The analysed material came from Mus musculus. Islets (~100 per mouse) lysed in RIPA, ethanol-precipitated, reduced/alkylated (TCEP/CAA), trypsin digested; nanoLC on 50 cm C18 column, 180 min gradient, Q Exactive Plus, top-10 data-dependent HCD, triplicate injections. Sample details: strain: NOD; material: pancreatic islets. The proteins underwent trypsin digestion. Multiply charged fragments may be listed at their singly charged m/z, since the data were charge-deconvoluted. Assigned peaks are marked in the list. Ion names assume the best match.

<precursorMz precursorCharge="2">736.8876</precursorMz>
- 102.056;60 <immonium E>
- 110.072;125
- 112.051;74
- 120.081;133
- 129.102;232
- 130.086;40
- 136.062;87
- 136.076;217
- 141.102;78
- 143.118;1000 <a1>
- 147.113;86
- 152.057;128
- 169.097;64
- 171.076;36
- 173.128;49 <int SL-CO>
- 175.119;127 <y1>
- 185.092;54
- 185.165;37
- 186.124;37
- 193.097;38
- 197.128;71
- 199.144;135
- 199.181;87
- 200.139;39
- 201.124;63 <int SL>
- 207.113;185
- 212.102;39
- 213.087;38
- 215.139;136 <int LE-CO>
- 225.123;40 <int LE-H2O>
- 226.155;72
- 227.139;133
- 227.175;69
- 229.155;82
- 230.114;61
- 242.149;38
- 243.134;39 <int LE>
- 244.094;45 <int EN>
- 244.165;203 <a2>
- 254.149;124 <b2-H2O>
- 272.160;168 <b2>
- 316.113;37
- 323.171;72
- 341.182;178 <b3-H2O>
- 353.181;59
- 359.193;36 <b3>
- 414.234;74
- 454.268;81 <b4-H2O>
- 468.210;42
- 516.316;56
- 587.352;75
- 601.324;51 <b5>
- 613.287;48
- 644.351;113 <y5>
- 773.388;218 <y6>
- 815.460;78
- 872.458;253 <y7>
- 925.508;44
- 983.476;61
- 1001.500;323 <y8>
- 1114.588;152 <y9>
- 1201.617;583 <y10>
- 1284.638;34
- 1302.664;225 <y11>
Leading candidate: (+57.02)-ITSLEVENQNLR
Match confidence: high
Formula: C61H105N19O23; Matched intensity: 57%; Protein match: Elongation factor 1-delta (Eef1d, P57776); Protein's organism: Mus musculus